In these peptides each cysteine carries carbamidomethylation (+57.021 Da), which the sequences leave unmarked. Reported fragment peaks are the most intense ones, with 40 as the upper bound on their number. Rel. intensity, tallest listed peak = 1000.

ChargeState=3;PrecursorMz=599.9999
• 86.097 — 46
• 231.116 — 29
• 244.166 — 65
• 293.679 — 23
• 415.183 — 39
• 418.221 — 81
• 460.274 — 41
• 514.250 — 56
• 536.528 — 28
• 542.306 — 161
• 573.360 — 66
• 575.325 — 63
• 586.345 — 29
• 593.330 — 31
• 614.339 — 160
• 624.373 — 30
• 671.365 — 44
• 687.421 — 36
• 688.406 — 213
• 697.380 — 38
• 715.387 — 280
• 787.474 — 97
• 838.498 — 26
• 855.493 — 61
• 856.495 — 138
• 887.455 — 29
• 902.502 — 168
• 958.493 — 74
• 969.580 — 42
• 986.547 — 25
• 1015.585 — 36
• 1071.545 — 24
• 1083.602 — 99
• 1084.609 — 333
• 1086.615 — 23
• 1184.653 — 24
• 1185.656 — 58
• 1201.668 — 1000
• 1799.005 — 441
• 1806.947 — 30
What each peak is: 86.097 L/I immonium, 418.221 b3, 460.274 y4, 542.306 y10++, 573.360 y5, 586.345 a5, 614.339 b5, 697.380 b6-H2O, 715.387 b6, 986.547 y9, 1083.602 y10, 1184.653 y11
Rank 1: FRNPVTPGDQLILEAK, 0.90
PTMs: none
Elemental formula: C81H132N22O24
Calculated mass: 1796.9785 Da
Explained intensity: 24%
Cleavages seen: 6 of 15
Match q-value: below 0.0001
From protein: 3-hydroxyacyl-[acyl-carrier-protein] dehydratase FabZ (fabZ, C3K606)
Protein positions: 97-112
Taxon: Pseudomonas fluorescens
Stretches of unproven order: F1-N3, P4-V5, G8-L11, L13-K16

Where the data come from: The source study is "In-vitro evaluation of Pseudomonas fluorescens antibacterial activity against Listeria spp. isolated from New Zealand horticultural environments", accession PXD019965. Taxon: Pseudomonas fluorescens. Conditions of this sample: material: cells; medium: BHI broth; time: 24 h growth; extract: whole-cell lysate, tryptic digest. The proteins had been digested by trypsin. The data come from TripleTOF 6600.